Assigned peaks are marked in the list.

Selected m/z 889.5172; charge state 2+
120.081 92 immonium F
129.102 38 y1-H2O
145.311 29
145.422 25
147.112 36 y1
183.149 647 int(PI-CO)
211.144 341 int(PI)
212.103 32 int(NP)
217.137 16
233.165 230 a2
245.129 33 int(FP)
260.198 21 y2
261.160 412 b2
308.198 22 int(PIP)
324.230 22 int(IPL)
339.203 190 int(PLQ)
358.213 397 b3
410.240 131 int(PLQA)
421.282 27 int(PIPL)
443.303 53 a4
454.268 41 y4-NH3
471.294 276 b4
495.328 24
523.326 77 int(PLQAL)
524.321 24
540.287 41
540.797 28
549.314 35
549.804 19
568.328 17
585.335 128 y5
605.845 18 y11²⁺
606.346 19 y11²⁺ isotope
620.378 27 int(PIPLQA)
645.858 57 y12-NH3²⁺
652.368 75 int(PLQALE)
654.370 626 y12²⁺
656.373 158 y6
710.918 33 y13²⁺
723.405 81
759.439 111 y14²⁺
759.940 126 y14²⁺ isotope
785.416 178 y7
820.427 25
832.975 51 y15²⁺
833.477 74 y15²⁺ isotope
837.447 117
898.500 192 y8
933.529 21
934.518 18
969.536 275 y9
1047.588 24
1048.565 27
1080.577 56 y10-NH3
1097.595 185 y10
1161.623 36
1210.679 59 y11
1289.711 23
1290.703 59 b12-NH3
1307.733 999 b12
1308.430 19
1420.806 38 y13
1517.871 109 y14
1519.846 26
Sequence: LFPIPLQALEANPNLK, 99%
Precursor mass error: +3.4 ppm | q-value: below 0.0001 | Protein's organism: Cellulophaga lytica | Order not fixed by the main ion series: P13-N14

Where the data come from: Species listed for the study: Cellulophaga lytica and Pseudosulfitobacter pseudonitzschiae. Conditions of this sample: material: cells from agar colonies; medium: RMAR agar (1.2% agar). Cleavage enzyme: trypsin. Tandem mass spectra were obtained on Orbitrap Exploris 480 by means of HCD fragmentation.